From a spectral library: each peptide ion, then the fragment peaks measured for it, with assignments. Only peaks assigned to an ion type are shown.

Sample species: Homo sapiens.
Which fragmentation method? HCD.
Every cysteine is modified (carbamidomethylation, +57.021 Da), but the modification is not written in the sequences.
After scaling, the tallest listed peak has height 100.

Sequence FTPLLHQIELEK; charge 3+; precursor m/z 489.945
102.055 | 9% = imm E
110.071 | 14% = imm H
120.081 | 100% = imm F
129.102 | 24% = y1-H2O
130.086 | 16% = y1-NH3
147.112 | 26% = y1
183.149 | 22% = internal PL-CO
211.144 | 17% = internal PL
215.138 | 8% = internal IE-CO
221.128 | 29% = a2
225.123 | 19% = internal IE-H2O
231.112 | 44% = b2-H2O
243.133 | 15% = internal IE
249.122 | 10% = b2
251.149 | 5% = internal LH
258.143 | 7% = y2-H2O
276.155 | 4% = y2
389.238 | 5% = y3
448.743 | 11% = y7^2
505.285 | 4% = y8^2
518.281 | 5% = y4
610.351 | 7% = y10^2
631.363 | 6% = y5
759.423 | 6% = y6
896.477 | 10% = y7
1009.559 | 4% = y8
Estimated confidence: high

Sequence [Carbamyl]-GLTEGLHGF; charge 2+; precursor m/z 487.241
186.123 | 12% = a2
187.144 | 7% = internal LT-CO
195.088 | 11% = internal HG
203.102 | 15% = internal TE-CO
214.118 | 52% = b2
215.139 | 5% = internal LT
223.107 | 13% = y2
231.097 | 14% = internal TE
251.150 | 5% = internal LH
287.173 | 6% = a3
288.119 | 5% = internal TEG
297.155 | 24% = b3-H2O
308.171 | 19% = internal GLH
315.166 | 13% = b3
360.165 | 79% = y3
365.191 | 11% = internal GLHG
371.679 | 10% = y7-H2O^2
380.685 | 6% = y7^2
426.199 | 6% = b4-H2O
428.219 | 11% = y8-H2O^2
437.214 | 14% = internal EGLH
473.249 | 4% = y4
478.234 | 11% = precursor-H2O^2
530.271 | 74% = y5
596.298 | 5% = b6-H2O
641.302 | 29% = y6-H2O
659.313 | 50% = y6
742.352 | 10% = y7-H2O
760.360 | 100% = y7
Estimated confidence: high